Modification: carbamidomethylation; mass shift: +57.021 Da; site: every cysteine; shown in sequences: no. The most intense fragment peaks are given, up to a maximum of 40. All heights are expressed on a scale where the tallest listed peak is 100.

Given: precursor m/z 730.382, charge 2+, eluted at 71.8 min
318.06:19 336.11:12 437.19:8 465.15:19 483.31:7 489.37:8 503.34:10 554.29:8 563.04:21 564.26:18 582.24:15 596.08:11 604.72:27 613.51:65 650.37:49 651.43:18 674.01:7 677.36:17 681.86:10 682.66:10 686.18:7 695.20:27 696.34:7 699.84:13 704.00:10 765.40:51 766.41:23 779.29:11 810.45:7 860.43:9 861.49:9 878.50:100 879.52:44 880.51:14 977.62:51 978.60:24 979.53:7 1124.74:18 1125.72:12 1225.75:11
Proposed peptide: AYTFVIDFNNKK
Match confidence: 99%
PTMs: none | Bonds covered: 7 of 11 | Source protein: Apolipoprotein B (APOB, A0A8V0XV56) | Residues: 1081-1092 | Protein's organism: Gallus gallus | Residues whose order the peaks leave open: A1-Y2, N9-K12
Annotated peaks: 318.06 is b3-18, 336.11 is b3, 465.15 is b4-18, 483.31 is b4, 489.37 is y8^2+, 503.34 is y4, 554.29 is a5, 563.04 is y9^2+, 582.24 is b5, 613.51 is y10^2+, 650.37 is y5, 651.43 is y5 isotope, 677.36 is b6-18, 695.20 is b6 or y11^2+, 765.40 is y6, 766.41 is y6 isotope, 810.45 is b7, 860.43 is y7-18, 861.49 is y7-17, 878.50 is y7, 879.52 is y7 isotope, 977.62 is y8, 978.60 is y8 isotope, 1124.74 is y9, 1125.72 is y9 isotope, 1225.75 is y10

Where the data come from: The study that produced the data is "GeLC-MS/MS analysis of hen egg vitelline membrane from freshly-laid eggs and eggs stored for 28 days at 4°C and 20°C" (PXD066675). Biological source: Gallus gallus. The sample: strain: Lohmann Tradition laying hens; material: egg vitelline membrane; time: 0 days (freshly laid); treatment: none (freshly laid). The enzyme used for digestion was trypsin. These spectra were measured on LTQ Orbitrap Velos. Low-resolution MS/MS; allow 0.5 m/z on fragment masses.